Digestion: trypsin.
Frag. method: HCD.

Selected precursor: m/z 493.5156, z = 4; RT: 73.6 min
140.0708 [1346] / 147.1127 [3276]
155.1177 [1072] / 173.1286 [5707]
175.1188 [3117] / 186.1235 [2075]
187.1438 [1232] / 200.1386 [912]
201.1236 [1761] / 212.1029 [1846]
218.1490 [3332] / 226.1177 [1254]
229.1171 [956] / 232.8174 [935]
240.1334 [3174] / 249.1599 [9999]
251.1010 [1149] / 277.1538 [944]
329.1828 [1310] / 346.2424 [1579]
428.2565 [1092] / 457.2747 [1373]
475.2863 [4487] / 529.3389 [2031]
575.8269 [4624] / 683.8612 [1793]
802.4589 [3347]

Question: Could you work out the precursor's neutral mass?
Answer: Neutral mass: 1970.033 Da; formula: (m/z − 1.00728) × 4.

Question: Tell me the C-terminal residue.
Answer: K = lysine.

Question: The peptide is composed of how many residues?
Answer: 17 residues long.

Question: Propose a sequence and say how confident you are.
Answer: YLQTVTDYGKDLVEKAK
Certainty: very strong

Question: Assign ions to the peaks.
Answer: {"y1": 147.1127, "internal GK": 186.1235, "y2-H2O": 200.1386, "y2-NH3": 201.1236, "y2": 218.1490, "internal DL": 229.1171, "a2": 249.1599, "b2": 277.1538, "internal QTV": 329.1828, "y3": 346.2424, "y4-H2O": 457.2747, "y4": 475.2863, "y10++": 575.8269, "y12++": 683.8612, "y7": 802.4589}

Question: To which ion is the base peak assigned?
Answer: For m/z 249.1599, the assignment is a2: the first 2 residues (YL), charge 1+, minus CO.